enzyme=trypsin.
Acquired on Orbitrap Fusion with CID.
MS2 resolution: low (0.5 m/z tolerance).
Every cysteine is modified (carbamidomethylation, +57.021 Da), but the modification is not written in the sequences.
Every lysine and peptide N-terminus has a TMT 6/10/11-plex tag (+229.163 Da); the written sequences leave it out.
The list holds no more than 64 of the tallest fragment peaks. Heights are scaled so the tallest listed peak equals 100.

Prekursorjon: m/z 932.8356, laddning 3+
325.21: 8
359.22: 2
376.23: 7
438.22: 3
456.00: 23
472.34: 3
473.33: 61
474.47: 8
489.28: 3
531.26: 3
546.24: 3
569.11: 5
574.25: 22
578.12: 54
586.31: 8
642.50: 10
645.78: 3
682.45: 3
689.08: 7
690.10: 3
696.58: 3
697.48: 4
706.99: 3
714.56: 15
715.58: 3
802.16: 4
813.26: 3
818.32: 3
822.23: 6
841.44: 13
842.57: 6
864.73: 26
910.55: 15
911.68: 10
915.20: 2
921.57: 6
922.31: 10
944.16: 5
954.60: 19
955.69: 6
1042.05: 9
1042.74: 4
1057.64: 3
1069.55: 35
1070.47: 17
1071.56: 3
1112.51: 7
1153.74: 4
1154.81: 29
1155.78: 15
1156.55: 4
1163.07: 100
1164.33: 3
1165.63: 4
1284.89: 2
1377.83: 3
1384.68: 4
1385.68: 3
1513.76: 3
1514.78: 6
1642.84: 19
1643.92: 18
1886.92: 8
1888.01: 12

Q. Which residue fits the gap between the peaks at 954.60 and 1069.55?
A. The gap comes to 114.95. The residue that fits is aspartate (D), residue mass 115.03.

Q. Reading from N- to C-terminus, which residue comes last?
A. Lysine, i.e. K.

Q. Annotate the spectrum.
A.
mz,ion
376.23,y1
456.00,y6++
473.33,y2
474.47,y2 isotope
546.24,a3
574.25,b3
578.12,y8++
586.31,y3
642.50,y9++
696.58,y4-H2O
697.48,y4-NH3
706.99,y10++
714.56,y4
715.58,y4 isotope
822.23,b13++
841.44,b6
842.57,b6 isotope
864.73,y13++
910.55,y6
911.68,y6 isotope
922.31,y14++
944.16,b15++
954.60,b7
955.69,b7 isotope
1042.05,b17++
1057.64,y7
1069.55,b8
1070.47,b8 isotope
1153.74,b19-H2O++
1154.81,y8
1155.78,y8 isotope
1163.07,b19++
1384.68,b11
1385.68,b11 isotope
1513.76,b12
1642.84,b13
1643.92,b13 isotope
1886.92,b15

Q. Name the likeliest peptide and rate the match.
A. ESQPGILDPSMEEPFPVQIPK - 0.99

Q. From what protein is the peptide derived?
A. alpha-1,3-mannosyl-glycoprotein 2-beta-N-acetylglucosaminyltransferase (PAPYR_8739, A0ABQ8UE42), residues 62 to 82.

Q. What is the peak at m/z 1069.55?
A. Assignment for m/z 1069.55: b8, i.e. the first 8 residues (ESQPGILD), charge 1+.

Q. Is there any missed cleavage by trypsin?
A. None.

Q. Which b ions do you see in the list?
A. b3, b6, b7, b8, b11, b12, b13, b15, b17 and b19.